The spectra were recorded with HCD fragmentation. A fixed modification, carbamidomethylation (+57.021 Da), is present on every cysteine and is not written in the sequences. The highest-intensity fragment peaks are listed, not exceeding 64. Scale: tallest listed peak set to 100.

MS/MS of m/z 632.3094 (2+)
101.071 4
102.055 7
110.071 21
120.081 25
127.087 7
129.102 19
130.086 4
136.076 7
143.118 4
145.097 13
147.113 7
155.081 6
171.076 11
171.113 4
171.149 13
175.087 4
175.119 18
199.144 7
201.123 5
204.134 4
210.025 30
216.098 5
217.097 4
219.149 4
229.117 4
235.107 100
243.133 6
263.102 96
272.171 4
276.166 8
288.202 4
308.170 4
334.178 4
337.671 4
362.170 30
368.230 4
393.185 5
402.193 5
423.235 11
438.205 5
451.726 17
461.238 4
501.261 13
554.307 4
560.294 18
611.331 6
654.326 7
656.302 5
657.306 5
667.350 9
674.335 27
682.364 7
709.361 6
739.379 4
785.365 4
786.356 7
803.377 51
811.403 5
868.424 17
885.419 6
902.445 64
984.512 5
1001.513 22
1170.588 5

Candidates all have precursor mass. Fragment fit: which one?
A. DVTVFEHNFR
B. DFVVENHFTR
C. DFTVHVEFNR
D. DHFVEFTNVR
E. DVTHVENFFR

B: DFVVENHFTR. Per candidate, the matched b and y ions number 1 for A, 15 for B, 4 for C, 1 for D and 2 for E.

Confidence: 99%
Identified fragments: a2 (235.107) | b2 (263.102) | y7 (902.445) | y6 (803.377) | b3 (362.170) | y5 (674.335) | imm F (120.081) | y8 (1001.513) | imm H (110.071) | y4 (560.294) | y1 (175.119) | y7++ (451.726) | int(VV-CO) (171.149) | y8++ (501.261) | y3 (423.235) | y2 (276.166) | int(VV) (199.144) | y6-NH3 (786.356) | imm E (102.055) | y7-NH3 (885.419) | int(VE-CO) (201.123) | y5-NH3 (657.306) | y6++ (402.193) | y6-H2O++ (393.185) | y6-H2O (785.365) | a3 (334.178) | int(VE) (229.117) | b4 (461.238) | y5++ (337.671)